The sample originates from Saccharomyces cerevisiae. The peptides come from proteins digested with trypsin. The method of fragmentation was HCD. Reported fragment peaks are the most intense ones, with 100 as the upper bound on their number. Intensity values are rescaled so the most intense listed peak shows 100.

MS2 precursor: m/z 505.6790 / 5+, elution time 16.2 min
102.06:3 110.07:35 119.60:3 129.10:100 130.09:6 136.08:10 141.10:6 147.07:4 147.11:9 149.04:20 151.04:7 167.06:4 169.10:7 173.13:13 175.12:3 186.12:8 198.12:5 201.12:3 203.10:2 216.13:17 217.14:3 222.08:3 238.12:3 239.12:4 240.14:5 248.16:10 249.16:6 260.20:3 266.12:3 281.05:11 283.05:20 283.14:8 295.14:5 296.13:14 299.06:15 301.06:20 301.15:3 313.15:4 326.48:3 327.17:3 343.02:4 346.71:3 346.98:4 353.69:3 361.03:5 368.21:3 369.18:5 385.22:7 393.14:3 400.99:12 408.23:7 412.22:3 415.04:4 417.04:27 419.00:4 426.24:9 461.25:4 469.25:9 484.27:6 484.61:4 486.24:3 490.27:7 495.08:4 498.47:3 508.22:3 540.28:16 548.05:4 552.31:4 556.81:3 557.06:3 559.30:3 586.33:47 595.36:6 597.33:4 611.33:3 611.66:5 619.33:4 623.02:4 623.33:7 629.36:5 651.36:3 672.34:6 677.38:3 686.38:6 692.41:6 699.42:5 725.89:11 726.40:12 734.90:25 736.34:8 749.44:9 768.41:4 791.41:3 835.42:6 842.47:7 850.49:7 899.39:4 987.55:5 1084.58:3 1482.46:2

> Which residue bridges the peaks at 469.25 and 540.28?
Between the peaks lies a gap of 71.03, matching alanine (A), for which the residue mass is 71.04.

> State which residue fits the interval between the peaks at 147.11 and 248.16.
gap=101.05; residue=threonine (T); residue mass=101.05

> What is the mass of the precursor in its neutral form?
A neutral mass of 2523.359 Da follows from (m/z − 1.00728) × 5.

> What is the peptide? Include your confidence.
DGKPAATTVSKPAEALHTGPPIHTK [99%]

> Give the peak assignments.
ion	m/z
imm(E)	102.06
imm(H)	110.07
y1-H2O	129.10
y1-NH3	130.09
y1	147.11
int. PAA	240.14
y2	248.16
b3-H2O	283.14
b3	301.15
y6^2+	346.71
int. PAEA	369.18
y3	385.22
b9-H2O^2+	412.22
int. KPAE	426.24
b5	469.25
y14^3+	490.27
b6	540.28
y11^2+	586.33
y5	595.36
b19^3+	611.66
y13-H2O^2+	677.38
y13^2+	686.38
y6	692.41
y14-H2O^2+	725.89
y14-NH3^2+	726.40
y14^2+	734.90
y7	749.44
y16^2+	842.47
y8	850.49
y9	987.55